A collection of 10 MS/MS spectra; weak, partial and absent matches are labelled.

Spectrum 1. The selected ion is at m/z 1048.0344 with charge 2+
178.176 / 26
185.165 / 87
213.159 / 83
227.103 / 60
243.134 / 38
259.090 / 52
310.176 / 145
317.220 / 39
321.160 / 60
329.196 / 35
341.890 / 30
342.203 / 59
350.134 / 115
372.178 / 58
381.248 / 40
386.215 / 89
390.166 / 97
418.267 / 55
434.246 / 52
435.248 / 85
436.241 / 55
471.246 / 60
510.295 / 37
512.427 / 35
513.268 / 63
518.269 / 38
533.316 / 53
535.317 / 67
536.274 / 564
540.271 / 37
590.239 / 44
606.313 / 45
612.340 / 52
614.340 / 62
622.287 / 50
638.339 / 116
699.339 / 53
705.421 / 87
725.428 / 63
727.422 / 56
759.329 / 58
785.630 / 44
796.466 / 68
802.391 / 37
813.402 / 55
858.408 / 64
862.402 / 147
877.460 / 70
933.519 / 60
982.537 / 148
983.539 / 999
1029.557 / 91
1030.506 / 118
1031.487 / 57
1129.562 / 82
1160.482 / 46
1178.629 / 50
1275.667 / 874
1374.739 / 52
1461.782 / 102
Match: VLEEYSVPC[Propionamide]AHAAHVTGLK (confidence 0.70); else none of these (confidence 0.30)
Identified fragments: 185.165 -> a(2), 213.159 -> b(2), 317.220 -> y(3), 342.203 -> b(3), 372.178 -> int LEE, 418.267 -> y(4), 471.246 -> b(4), 638.339 -> y(12)++, 725.428 -> y(7), 796.466 -> y(8), 802.391 -> b(7)-H2O, 933.519 -> y(9), 1178.629 -> y(11), 1275.667 -> y(12), 1374.739 -> y(13), 1461.782 -> y(14)

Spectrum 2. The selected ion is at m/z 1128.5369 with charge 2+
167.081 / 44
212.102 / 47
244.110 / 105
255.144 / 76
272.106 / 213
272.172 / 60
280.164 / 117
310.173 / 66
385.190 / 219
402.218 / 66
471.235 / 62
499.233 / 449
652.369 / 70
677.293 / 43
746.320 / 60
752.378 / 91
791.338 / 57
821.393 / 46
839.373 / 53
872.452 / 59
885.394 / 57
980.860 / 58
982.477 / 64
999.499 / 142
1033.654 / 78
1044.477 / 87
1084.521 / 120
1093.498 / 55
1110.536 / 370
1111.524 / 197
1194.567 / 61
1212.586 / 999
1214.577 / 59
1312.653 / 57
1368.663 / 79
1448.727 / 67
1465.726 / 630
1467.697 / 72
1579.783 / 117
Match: YE[Methyl]PC[Carbamidomethyl]LNPGVPENGYQTLYK (confidence 0.30); else none of these (confidence 0.70)
Identified fragments: 212.102 -> int NP, 310.173 -> y(2), 652.369 -> y(5), 677.293 -> b(5), 791.338 -> b(6), 872.452 -> y(7), 1044.477 -> b(9), 1194.567 -> y(10)-H2O, 1212.586 -> y(10), 1368.663 -> y(12), 1448.727 -> y(13)-NH3, 1465.726 -> y(13), 1579.783 -> y(14)

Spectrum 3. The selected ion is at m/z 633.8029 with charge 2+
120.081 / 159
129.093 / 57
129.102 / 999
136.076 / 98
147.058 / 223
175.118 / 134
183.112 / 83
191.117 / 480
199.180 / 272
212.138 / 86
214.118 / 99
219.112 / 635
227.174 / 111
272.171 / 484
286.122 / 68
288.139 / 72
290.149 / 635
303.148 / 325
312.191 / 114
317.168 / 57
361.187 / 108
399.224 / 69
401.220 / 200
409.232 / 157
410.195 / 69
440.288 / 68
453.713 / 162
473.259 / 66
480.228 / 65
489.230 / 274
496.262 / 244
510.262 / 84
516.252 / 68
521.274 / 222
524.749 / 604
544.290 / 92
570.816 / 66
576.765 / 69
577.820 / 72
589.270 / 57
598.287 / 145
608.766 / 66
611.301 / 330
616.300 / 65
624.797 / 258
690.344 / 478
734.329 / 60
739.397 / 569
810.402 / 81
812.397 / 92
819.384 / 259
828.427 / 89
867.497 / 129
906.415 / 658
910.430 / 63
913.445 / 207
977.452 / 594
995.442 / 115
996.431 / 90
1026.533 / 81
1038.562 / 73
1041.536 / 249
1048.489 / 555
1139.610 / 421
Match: AFAASEGHSHPR (confidence 0.99)
Modifications: none | Calculated monoisotopic mass: 1265.5901 Da | Precursor error: +0.9 ppm | Residues the ladder does not order: G7-H8
Identified fragments: 120.081 -> immonium F, 175.118 -> y(1), 191.117 -> a(2), 219.112 -> b(2), 272.171 -> y(2), 290.149 -> b(3), 361.187 -> b(4), 409.232 -> y(3), 410.195 -> y(7)++, 453.713 -> y(8)++, 480.228 -> y(9)-H2O++, 489.230 -> y(9)++, 496.262 -> y(4), 524.749 -> y(10)++, 598.287 -> y(11)++, 616.300 -> y(5)-NH3, 624.797 -> prec-H2O++, 690.344 -> y(6), 819.384 -> y(7), 906.415 -> y(8), 977.452 -> y(9), 995.442 -> b(10), 1048.489 -> y(10)

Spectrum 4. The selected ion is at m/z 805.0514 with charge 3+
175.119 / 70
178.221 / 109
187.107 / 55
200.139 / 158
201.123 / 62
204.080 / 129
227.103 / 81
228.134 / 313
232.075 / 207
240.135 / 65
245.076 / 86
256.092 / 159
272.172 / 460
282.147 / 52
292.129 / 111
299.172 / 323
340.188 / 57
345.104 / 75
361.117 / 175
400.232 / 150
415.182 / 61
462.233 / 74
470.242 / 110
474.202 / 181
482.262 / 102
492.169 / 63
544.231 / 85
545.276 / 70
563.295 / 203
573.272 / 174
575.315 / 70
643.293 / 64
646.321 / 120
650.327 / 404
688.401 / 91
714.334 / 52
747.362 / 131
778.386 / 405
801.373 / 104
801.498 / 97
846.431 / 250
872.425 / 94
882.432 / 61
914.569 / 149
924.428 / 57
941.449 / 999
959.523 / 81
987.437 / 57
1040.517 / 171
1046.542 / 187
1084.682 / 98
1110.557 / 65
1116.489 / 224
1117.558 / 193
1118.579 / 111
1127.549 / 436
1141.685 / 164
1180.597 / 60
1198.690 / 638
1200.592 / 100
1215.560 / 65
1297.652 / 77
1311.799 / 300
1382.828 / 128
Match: GC[Propionamide]ELVDLADEVASVYQSYQPR (confidence 0.75); else none of these (confidence 0.25)
Identified fragments: 175.119 -> y(1), 187.107 -> int SV, 204.080 -> a(2), 232.075 -> b(2), 245.076 -> int DE, 272.172 -> y(2), 292.129 -> int YQ, 361.117 -> b(3), 400.232 -> y(3), 415.182 -> int DLAD, 474.202 -> b(4), 545.276 -> a(5), 563.295 -> y(4), 573.272 -> b(5), 650.327 -> y(5), 778.386 -> y(6), 872.425 -> b(8), 924.428 -> y(7)-NH3, 941.449 -> y(7), 987.437 -> b(9), 1040.517 -> y(8), 1116.489 -> b(10), 1127.549 -> y(9), 1215.560 -> b(11), 1297.652 -> y(11)

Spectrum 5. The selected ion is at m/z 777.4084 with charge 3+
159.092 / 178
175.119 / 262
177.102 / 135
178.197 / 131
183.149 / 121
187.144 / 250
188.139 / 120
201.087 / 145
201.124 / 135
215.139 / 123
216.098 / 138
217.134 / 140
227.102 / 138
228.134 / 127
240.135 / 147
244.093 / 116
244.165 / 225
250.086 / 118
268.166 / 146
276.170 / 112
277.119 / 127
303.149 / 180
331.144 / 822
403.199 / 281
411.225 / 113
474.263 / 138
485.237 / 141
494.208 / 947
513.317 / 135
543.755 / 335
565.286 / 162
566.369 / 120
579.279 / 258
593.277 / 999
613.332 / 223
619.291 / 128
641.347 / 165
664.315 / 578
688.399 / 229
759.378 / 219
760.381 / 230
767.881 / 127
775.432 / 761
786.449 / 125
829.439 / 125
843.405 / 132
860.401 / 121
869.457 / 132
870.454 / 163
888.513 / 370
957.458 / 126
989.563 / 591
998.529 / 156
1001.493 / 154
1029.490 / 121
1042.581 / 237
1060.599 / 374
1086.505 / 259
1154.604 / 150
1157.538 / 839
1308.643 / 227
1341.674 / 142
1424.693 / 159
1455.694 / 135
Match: FVTH[Carbamidomethyl]VSDWGALATISTLEAVR (confidence 0.60); else none of these (confidence 0.40)
Identified fragments: 159.092 -> immonium W, 175.119 -> y(1), 474.263 -> y(4), 543.755 -> b(9)++, 579.279 -> b(10)++, 641.347 -> b(5), 688.399 -> y(6), 775.432 -> y(7), 843.405 -> b(7), 888.513 -> y(8), 989.563 -> y(9), 1029.490 -> b(8), 1042.581 -> y(10)-H2O, 1060.599 -> y(10), 1086.505 -> b(9), 1157.538 -> b(10), 1341.674 -> b(12), 1424.693 -> b(13)-H2O

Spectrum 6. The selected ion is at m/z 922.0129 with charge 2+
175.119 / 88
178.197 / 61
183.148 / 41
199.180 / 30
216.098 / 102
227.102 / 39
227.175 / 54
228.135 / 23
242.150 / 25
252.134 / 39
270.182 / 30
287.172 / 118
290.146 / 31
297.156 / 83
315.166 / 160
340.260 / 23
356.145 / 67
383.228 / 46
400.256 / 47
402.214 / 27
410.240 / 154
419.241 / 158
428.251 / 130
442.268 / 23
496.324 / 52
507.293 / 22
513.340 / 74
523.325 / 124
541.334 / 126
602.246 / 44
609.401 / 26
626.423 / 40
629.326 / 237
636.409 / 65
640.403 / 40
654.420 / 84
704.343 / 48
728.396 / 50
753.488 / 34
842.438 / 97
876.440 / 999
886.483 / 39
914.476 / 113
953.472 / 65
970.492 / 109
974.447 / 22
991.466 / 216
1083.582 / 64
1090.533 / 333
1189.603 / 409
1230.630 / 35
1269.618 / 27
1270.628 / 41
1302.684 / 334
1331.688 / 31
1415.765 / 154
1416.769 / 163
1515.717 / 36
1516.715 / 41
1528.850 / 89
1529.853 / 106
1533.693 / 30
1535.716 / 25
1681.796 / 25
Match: SAGVLLLVVDPC[Propionamide]SVPFR (confidence 0.70); else none of these (confidence 0.30)
Identified fragments: 175.119 -> y(1), 199.180 -> int LL-CO, 216.098 -> b(3), 227.175 -> int LL, 228.135 -> int AGV, 270.182 -> int GVL, 287.172 -> a(4), 297.156 -> b(4)-H2O, 315.166 -> b(4), 340.260 -> int LLL, 400.256 -> a(5), 402.214 -> y(3)-NH3, 410.240 -> b(5)-H2O, 419.241 -> y(3), 428.251 -> b(5), 513.340 -> a(6), 523.325 -> b(6)-H2O, 541.334 -> b(6), 626.423 -> a(7), 636.409 -> b(7)-H2O, 654.420 -> b(7), 753.488 -> b(8), 876.440 -> y(7), 974.447 -> y(8)-NH3, 991.466 -> y(8), 1090.533 -> y(9), 1189.603 -> y(10), 1302.684 -> y(11), 1415.765 -> y(12), 1416.769 -> y(12) isotope, 1528.850 -> y(13), 1529.853 -> y(13) isotope

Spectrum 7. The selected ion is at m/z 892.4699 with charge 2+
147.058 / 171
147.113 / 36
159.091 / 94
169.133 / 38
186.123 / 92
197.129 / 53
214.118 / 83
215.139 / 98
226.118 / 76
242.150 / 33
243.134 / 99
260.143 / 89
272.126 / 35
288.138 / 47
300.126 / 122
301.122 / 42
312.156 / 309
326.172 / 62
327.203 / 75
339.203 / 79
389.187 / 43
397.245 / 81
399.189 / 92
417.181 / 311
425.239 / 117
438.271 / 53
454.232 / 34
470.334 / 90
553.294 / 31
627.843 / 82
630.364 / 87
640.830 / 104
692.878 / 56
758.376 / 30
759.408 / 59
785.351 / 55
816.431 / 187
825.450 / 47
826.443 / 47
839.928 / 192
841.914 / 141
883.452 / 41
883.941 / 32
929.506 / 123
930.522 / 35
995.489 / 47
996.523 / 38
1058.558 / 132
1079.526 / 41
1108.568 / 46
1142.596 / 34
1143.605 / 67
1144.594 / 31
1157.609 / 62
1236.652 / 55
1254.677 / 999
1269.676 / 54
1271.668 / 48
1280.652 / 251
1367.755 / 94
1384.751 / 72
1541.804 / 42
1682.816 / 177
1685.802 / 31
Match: LEC[Propionamide]LPVELGEC[Carbamidomethyl]PLLK (confidence 0.90)
Modifications: propionamide on C3 and carbamidomethylation on C11 | Calculated monoisotopic mass: 1782.9260 Da | Precursor error: -0.4 ppm | Residues the ladder does not order: L1-E2, P5-V6, P12-L14
Identified fragments: 147.113 -> y(1), 169.133 -> int PV-CO, 197.129 -> int PV, 215.139 -> a(2), 243.134 -> b(2), 260.143 -> int C[Propionamide]L-CO, 288.138 -> int C[Propionamide]L, 326.172 -> int PVE, 389.187 -> a(3), 417.181 -> b(3), 470.334 -> y(4), 627.843 -> y(11)++, 630.364 -> y(5), 759.408 -> y(6), 816.431 -> y(7), 929.506 -> y(8), 1058.558 -> y(9), 1254.677 -> y(11), 1367.755 -> y(12), 1541.804 -> y(13)

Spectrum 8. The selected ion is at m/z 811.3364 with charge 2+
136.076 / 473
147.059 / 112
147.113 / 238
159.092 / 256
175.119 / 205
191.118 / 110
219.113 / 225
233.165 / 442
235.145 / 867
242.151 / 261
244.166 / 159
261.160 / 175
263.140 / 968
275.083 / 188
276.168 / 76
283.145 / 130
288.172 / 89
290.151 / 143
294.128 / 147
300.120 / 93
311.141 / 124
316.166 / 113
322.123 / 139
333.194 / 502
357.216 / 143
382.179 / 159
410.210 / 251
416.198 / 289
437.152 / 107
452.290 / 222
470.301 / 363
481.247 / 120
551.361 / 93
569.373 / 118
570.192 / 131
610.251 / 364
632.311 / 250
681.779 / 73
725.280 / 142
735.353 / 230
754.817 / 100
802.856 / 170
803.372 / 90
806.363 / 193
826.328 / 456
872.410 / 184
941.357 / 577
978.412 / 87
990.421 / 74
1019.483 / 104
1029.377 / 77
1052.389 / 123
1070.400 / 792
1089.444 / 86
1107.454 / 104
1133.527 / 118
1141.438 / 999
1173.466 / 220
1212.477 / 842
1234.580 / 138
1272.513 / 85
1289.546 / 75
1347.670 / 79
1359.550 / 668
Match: VYFAAEDTDC[Carbamidomethyl]C[Propionamide]TR (confidence 0.90)
Modifications: carbamidomethylation on C10 and propionamide on C11 | Calculated monoisotopic mass: 1620.6548 Da | Precursor error: +2.1 ppm | Residues the ladder does not order: V1-Y2, C10-C11
Identified fragments: 136.076 -> immonium Y, 175.119 -> y(1), 219.113 -> int FA, 235.145 -> a(2), 263.140 -> b(2), 276.168 -> y(2), 283.145 -> int YF-CO, 290.151 -> int FAA, 311.141 -> int YF, 382.179 -> int YFA, 410.210 -> b(3), 481.247 -> b(4), 610.251 -> y(4), 725.280 -> y(5), 826.328 -> y(6), 941.357 -> y(7), 1052.389 -> y(8)-H2O, 1070.400 -> y(8), 1141.438 -> y(9), 1212.477 -> y(10), 1359.550 -> y(11)

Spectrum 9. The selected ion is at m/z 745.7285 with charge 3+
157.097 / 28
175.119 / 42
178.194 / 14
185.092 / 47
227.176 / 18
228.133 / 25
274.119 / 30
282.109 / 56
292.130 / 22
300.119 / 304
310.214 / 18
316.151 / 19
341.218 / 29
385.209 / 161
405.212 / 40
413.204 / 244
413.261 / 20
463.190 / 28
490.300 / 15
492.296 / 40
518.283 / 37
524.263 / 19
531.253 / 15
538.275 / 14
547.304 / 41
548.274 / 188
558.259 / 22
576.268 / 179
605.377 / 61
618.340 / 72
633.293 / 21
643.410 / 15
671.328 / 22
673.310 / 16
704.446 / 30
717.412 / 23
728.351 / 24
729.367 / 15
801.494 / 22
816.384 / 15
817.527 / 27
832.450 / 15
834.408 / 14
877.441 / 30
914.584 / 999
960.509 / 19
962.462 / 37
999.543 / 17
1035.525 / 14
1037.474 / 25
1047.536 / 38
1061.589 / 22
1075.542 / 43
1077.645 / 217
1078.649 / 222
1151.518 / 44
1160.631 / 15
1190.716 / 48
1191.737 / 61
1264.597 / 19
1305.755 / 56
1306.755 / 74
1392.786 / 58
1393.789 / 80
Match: GSFLILGGLLLNC[Carbamidomethyl]C[Carbamidomethyl]VAGALMR (confidence 0.90)
Modifications: carbamidomethylation on C13 and carbamidomethylation on C14 | Calculated monoisotopic mass: 2234.1738 Da | Precursor error: -4.5 ppm | Residues the ladder does not order: G1-F3, I5-L10, G17-M20
Identified fragments: 175.119 -> y(1), 274.119 -> b(3)-H2O, 292.130 -> b(3), 405.212 -> b(4), 547.304 -> y(5), 576.268 -> y(10)++, 618.340 -> y(6), 717.412 -> y(7), 877.441 -> y(8), 1037.474 -> y(9), 1151.518 -> y(10), 1264.597 -> y(11)

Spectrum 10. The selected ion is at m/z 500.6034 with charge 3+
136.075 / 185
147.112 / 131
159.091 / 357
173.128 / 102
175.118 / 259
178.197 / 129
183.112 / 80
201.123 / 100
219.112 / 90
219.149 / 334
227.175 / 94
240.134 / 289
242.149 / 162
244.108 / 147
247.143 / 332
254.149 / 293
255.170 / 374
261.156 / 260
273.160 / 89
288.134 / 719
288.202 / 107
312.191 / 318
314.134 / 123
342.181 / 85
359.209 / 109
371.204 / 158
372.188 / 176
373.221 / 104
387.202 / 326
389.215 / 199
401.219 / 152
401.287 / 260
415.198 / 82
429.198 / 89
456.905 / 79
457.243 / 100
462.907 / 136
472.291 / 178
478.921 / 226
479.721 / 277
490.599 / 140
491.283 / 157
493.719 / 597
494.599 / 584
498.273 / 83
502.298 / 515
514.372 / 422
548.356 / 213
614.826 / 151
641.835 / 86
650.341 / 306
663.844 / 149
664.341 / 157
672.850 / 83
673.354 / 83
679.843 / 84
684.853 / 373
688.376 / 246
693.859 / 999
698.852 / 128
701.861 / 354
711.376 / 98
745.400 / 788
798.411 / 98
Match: LSAFVFPGELLLR with a calcium ion in place of two protons (+37.947 Da) (unlocalised) (confidence 0.90)
Identified fragments: 173.128 -> a(2), 175.118 -> y(1), 183.112 -> b(2)-H2O, 201.123 -> b(2), 254.149 -> b(3)-H2O, 288.202 -> y(2), 401.219 -> b(4)-H2O, 401.287 -> y(3), 462.907 -> y(12)+++, 494.599 -> prec-H2O+++, 514.372 -> y(4), 614.826 -> y(10)++, 641.835 -> y(11)-NH3++, 650.341 -> y(11)++, 664.341 -> y(5)-NH3, 684.853 -> y(12)-H2O++, 693.859 -> y(12)++

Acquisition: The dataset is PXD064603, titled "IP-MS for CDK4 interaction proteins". Sample organism: Homo sapiens. Sample details: strain: HEK-293T; material: cells; genotype: Flag empty vector; treatment: anti-Flag immunoprecipitation; time: 48 h after transfection; extract: Flag M2-agarose pull-down, SDS-PAGE. Protease: trypsin. The spectra come from Orbitrap Fusion Lumos, and fragmentation was by HCD.